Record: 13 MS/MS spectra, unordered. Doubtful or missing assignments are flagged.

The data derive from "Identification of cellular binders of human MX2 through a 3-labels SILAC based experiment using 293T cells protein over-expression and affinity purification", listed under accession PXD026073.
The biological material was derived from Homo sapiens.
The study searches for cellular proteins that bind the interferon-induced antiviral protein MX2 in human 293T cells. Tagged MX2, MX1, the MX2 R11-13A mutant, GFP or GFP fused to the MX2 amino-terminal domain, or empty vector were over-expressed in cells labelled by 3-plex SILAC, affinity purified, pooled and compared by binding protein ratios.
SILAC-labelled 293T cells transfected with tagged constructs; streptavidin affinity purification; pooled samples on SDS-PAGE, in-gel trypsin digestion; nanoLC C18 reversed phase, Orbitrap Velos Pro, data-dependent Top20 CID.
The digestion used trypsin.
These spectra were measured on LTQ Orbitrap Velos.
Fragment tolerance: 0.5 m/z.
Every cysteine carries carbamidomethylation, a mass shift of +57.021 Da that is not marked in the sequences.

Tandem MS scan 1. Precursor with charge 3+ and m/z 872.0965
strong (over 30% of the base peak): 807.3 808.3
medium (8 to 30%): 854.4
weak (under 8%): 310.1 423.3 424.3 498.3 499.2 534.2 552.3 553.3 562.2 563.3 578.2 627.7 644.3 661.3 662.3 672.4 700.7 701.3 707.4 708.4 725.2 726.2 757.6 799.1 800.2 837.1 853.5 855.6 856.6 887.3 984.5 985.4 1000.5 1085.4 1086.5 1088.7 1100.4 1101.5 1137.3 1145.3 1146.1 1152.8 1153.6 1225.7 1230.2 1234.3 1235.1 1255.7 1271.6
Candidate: DHM[Oxidation]VLLEFVTAAGITHGMDELYK[Label:13C(6)15N(2)] (98%)
Modified residues: oxidation on M3 and a heavy SILAC label on K23
Assignments:
b15(2+) 808.3
y15(2+) 807.3
b7 854.4
y9 1101.5
b6 725.2
b9 1100.4
y11 1271.6

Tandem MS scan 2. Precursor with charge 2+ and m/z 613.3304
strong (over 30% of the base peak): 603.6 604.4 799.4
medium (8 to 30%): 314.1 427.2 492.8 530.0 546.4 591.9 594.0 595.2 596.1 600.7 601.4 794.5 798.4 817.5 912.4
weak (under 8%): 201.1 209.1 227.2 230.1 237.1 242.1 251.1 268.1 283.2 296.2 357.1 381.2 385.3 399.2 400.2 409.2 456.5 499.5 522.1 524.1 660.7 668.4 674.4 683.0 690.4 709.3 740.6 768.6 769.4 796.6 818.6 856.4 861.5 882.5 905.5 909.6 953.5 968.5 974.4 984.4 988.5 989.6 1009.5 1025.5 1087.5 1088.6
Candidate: EAIIPGSVYDR[Label:13C(6)] (98%)
Modified residues: a heavy SILAC label on R11
Assignments:
y7 799.4
b4 427.2
b3 314.1
y8 912.4
y7(2+) 400.2
b4-H2O 409.2
a4 399.2
b7 668.4
b2 201.1
y9 1025.5

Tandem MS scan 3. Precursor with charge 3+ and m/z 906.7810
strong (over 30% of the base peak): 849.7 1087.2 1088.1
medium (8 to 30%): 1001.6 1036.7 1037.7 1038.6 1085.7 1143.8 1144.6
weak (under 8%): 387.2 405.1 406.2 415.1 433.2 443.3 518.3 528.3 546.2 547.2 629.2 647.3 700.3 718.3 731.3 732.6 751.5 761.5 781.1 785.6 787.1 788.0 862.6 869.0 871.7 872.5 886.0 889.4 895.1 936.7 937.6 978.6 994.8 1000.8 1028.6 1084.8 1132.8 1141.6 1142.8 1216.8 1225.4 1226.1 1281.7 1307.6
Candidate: DGPYITAEEAVAVYTTTVHWLESR[Label:13C(6)15N(4)] (90%)
Modified residues: a heavy SILAC label on R24
Assignments:
y19(2+) 1087.2
y22(3+) 849.7
y20(2+) 1143.8
y18(2+) 1036.7
b5 546.2
y21(2+) 1225.4
y13(2+) 787.1
b5 13C 547.2
b4 433.2
b6 647.3

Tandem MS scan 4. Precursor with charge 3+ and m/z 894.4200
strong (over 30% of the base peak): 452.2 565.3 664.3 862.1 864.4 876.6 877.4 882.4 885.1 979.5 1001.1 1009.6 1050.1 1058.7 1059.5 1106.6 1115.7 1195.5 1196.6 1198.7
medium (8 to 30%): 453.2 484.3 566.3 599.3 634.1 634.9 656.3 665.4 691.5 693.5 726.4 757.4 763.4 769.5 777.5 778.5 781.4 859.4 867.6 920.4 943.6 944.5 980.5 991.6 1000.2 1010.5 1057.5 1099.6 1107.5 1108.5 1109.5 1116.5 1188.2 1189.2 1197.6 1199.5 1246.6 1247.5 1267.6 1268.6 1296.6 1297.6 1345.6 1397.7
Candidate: ERPTPSLNN[Deamidated]NCTTSEDSLVLYNR (65%) or ERPTPSLN[Deamidated]NNCTTSEDSLVLYNR (30%)
Assignments, assuming the first:
y4 565.3
y5 664.3
b19(2+) 1058.7
b20(2+) 1115.7
b18(2+) 1009.6
y3 452.2
y8 979.5
b19-H2O(2+) 1050.1
y10 1195.5
y7 864.4
y21(2+) 1198.7
y10 13C 1196.6
y19(2+) 1099.6
y4 13C 566.3
b7 781.4
y9 1108.5
y5 13C 665.4
y22-H2O(2+) or b11-NH3 1267.6
y6 777.5
y11 1296.6
y8 13C 980.5
b21-H2O(2+) 1188.2
y9 13C 1109.5
b7-H2O 763.4
y11 13C 1297.6
y12 1397.7
b12(2+) 693.5
y3 13C 453.2
b4 484.3

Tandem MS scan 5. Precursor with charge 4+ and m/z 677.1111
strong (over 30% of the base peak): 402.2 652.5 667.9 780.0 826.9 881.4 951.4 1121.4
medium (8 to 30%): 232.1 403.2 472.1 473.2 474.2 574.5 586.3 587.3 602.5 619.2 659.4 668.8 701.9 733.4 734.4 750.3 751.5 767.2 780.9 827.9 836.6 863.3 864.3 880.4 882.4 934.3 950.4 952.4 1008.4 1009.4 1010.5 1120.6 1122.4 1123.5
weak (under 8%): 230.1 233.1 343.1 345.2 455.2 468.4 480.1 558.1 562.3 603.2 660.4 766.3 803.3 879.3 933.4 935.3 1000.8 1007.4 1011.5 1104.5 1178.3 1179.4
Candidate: VQAER[Label:13C(6)]PDTMLGVVCGALHVADVSLR[Label:13C(6)] (50%)
Assignments:
y23(3+) 826.9
y15(2+) 780.0
b7(2+) 402.2
y12(2+) or b12(2+) 652.5
y13(2+) or b13(2+) 701.9
y19(2+) 1010.5
y16(2+) 836.6
a6 659.4
b10(2+) 574.5
y14(2+) 751.5
y16(3+) 558.1
y4 480.1
y22(3+) 803.3
a5 562.3
y13(3+) 468.4

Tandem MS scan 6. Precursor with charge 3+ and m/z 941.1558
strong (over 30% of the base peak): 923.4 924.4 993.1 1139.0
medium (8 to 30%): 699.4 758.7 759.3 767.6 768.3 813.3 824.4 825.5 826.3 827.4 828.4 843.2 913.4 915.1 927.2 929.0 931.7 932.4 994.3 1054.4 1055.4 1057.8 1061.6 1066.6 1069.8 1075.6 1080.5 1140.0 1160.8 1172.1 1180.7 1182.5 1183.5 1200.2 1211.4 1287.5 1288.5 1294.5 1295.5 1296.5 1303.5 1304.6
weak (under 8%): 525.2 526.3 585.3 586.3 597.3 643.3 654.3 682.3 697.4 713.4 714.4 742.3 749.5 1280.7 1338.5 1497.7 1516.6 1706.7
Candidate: EFGAGPLFNQILPLLMSPTLEDQER[Label:13C(6)] (90%)
Modified residues: a heavy SILAC label on R25
Assignments:
y17-H2O(2+) or y8 993.1
b17(2+) 915.1
b12 1287.5
y20(2+) 1180.7
y18-H2O(2+) 1066.6
y14(2+) 824.4
b12 13C 1288.5
y21-H2O(2+) 1200.2
y10 1211.4
y9 1080.5
y18(2+) 1075.6
b10 1061.6
y13(2+) 768.3
b14(2+) 749.5
b7-H2O 654.3
y5 682.3
b14 1497.7

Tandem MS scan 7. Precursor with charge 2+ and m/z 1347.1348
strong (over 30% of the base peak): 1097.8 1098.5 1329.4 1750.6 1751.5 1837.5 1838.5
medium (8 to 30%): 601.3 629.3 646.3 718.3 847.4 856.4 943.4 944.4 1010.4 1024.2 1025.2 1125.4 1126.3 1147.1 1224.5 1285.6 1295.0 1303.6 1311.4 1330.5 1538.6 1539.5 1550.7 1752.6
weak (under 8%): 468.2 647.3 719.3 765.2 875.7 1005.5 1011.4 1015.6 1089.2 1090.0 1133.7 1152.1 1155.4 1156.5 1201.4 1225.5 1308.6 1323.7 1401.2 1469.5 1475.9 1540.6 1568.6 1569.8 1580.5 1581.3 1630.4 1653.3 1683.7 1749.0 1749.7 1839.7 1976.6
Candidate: GQELAFPLSPDWQVDYESYTWR[Label:13C(6)] (99%)
Modified residues: a heavy SILAC label on R22
Assignments:
y13 1750.6
y13 13C 1751.5
y17(2+) 1098.5
y14 13C 1838.5
y14 1837.5
y11 1538.6
y8 1125.4
b9 943.4
y7 1010.4
y16(2+) 1024.2
b6 646.3
y9 1224.5
y8 13C 1126.3
y11 13C 1539.5
y6 847.4
b14-H2O 1550.7
b9 13C 944.4
b8 856.4
y5 718.3
b6-NH3 629.3
b6 13C 647.3
b12-H2O 1323.7
b14 13C 1569.8
b13 1469.5
y9 13C 1225.5
b14 1568.6
y7 13C 1011.4
y18(2+) 1133.7
y3 468.2
b15 1683.7
y13(2+) 875.7
y16-H2O(2+) 1015.6
b11 1155.4
y5 13C 719.3

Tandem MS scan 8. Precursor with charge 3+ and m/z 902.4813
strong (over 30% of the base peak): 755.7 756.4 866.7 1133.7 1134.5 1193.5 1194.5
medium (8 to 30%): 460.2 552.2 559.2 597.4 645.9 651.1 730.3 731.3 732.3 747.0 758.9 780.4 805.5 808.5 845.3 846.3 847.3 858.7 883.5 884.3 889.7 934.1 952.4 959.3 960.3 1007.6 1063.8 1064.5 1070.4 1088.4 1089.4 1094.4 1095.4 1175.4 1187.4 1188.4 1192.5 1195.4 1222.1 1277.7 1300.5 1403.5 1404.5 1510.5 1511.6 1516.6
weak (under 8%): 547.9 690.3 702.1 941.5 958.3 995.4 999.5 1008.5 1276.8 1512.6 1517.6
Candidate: unidentified

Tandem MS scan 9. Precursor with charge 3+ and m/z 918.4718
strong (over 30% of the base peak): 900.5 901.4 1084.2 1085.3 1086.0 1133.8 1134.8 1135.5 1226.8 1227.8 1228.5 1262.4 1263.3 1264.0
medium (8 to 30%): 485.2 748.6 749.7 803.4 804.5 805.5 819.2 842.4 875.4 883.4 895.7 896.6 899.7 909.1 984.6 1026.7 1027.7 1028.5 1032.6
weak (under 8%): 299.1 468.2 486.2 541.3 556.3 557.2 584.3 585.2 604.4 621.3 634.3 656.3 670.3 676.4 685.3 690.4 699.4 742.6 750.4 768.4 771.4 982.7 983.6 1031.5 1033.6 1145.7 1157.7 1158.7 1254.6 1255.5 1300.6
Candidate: NLAWVDSDQLLYQHFWCLPVIK[Label:13C(6)15N(2)] (99%)
Modified residues: a heavy SILAC label on K22
Assignments:
y18(2+) 1134.8
y19(2+) 1228.5
y17(2+) 1085.3
y20(2+) 1264.0
b14(2+) 842.4
b8-H2O 883.4
y11(2+) 749.7
y16(2+) 1028.5
b4 485.2
y19(3+) 819.2
y15(2+) 984.6
b18(2+) 1145.7
b5 584.3
b3 299.1
b7-H2O 768.4
b11 1255.5
y9(2+) 604.4
b4 13C 486.2
b6 699.4
a5 556.3
b5 13C 585.2
b4-NH3 468.2

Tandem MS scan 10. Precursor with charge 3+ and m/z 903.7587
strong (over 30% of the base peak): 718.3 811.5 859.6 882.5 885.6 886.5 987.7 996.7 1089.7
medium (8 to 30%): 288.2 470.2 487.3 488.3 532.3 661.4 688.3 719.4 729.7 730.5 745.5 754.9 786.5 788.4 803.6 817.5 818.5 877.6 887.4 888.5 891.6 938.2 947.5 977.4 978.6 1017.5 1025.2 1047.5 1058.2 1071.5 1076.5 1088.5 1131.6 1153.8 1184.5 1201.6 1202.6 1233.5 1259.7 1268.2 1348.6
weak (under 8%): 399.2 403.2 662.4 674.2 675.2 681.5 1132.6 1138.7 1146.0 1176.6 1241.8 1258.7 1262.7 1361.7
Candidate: unassigned

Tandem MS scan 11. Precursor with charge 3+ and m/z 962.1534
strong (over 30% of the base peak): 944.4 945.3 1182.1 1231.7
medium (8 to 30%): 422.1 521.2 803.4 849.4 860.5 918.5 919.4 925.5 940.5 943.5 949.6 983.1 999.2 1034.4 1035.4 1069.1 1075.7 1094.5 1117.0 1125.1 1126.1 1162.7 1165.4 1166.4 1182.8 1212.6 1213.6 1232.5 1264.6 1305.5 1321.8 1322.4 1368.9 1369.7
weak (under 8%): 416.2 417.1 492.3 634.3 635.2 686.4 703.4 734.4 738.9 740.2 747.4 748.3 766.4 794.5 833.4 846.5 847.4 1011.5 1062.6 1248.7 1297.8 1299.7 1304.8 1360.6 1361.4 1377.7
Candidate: IQDYDVSLDKALDELMDGDIIVFQK at M+1 (99%)
Modified residues: none
Assignments:
b22(2+) 1231.7
b21(2+) 1182.1
y9 1034.4
y8 919.4
y23(2+) 1321.8
y10 1165.4
b16(2+) 925.5
b23(2+) 1305.5
y20(2+) 1125.1
b19(2+) 1069.1
y21(2+) 1182.8
y9 13C 1035.4
b17(2+) 983.1
y19(2+) 1075.7
b14(2+) 803.4
y3 422.1
y4 521.2
b24(2+) 1368.9
y22(2+) 1264.6
b11 1248.7
b18(2+) 1011.5
y5 634.3
y6 747.4
b13(2+) 738.9

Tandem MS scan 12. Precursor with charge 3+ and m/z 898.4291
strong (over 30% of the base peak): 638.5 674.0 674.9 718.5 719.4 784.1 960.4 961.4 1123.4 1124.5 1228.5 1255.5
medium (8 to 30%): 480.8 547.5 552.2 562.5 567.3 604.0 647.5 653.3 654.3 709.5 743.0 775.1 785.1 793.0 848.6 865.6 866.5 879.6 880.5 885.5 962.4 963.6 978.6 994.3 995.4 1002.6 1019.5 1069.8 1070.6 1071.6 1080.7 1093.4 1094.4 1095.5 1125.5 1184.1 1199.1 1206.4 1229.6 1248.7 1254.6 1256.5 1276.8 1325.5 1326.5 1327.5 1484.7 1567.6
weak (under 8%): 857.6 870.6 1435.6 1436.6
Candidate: none found

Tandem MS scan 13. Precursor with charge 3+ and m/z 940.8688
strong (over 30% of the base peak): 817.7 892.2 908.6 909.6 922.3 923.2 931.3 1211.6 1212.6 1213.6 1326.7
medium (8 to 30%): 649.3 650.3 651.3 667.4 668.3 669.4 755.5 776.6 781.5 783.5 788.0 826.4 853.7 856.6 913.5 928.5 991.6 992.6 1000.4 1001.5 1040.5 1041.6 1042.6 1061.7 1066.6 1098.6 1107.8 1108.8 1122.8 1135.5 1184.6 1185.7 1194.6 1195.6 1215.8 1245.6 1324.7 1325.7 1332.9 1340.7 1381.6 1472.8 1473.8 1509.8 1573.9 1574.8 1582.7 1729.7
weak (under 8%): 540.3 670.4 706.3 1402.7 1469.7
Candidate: unknown